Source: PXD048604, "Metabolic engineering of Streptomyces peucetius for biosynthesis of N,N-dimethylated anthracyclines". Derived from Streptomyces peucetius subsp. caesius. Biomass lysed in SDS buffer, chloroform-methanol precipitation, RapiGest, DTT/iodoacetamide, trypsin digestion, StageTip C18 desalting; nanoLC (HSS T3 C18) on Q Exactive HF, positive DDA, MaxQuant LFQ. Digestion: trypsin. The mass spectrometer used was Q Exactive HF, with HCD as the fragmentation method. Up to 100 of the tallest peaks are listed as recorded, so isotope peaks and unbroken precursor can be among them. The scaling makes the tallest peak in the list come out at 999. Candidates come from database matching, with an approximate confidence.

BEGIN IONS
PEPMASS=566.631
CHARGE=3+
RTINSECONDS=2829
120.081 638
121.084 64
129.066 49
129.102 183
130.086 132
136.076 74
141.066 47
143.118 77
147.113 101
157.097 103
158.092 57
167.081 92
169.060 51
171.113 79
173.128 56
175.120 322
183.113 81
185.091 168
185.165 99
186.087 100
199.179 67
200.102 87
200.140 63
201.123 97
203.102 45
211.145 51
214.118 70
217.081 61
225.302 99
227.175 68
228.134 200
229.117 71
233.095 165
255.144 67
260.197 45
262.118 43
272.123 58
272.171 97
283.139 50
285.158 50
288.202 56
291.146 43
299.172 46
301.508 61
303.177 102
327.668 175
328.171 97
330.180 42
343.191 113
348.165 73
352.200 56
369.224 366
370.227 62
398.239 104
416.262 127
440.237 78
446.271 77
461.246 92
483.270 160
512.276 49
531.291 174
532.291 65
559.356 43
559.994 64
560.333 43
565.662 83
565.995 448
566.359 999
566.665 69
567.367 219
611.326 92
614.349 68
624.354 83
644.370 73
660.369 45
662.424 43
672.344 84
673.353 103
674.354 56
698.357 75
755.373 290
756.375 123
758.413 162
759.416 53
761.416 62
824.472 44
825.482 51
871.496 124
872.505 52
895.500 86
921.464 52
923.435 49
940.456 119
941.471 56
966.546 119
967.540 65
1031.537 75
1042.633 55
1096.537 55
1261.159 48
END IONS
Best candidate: GGFGGILGVGQGSQNPPR, 0.99
Modified residues: none
Matched intensity: 30%
Peaks accounted for: immonium F 120.081; y3 369.224; y1 175.120; y7 755.373; internal-GGI 228.134; b9 758.413; y4 483.270; y7 13C 756.375; y9 940.456; y2 272.171; y5 611.326; y6 698.357; internal-GVG 214.118; y2-NH3 255.144; immonium F 13C 121.084; y3 13C 370.227; y1-NH3 158.092; y3-NH3 352.200; y11 1096.537; b9 13C 759.416; internal-VGQ 285.158; y9-NH3 923.435; b3 262.118